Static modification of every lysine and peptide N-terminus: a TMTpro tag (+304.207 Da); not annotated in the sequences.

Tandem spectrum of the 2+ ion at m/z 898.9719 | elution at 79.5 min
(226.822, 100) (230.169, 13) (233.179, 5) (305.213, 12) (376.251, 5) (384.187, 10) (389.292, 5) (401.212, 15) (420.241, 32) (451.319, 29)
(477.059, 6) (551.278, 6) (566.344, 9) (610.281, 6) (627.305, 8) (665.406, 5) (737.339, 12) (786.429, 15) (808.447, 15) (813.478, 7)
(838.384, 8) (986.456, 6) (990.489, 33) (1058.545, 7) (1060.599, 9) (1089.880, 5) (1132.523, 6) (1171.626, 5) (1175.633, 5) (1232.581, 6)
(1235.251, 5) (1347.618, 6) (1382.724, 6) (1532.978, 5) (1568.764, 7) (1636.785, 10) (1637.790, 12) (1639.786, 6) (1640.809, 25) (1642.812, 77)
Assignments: y1+ 451.319, y2+ 566.344, y3+ 665.406, y6+ 1060.599, y7+ 1175.633, b1+ 420.241, b2+ 551.278, b4+ 737.339, b5+ 838.384, b7+ 1132.523, intact tag 305.213
Candidate sequences:
  DMADTFFVDK (99%)
Formula: C69[13C]14H127N13[15N]4O24S | Precursor error: -1.1 ppm | Neutral mass: 1795.929 Da | Order taken from the database: none

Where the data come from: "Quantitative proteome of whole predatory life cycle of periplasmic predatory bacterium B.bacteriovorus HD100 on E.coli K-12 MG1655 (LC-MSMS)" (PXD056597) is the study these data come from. The sample originates from Bdellovibrio bacteriovorus HD100. Sample conditions: strain: HD100 and K-12 MG1655; material: cell pellet; genotype: wild type; medium: Ca/HEPES buffer. The digest was prepared with trypsin. MS used: Orbitrap Fusion Lumos.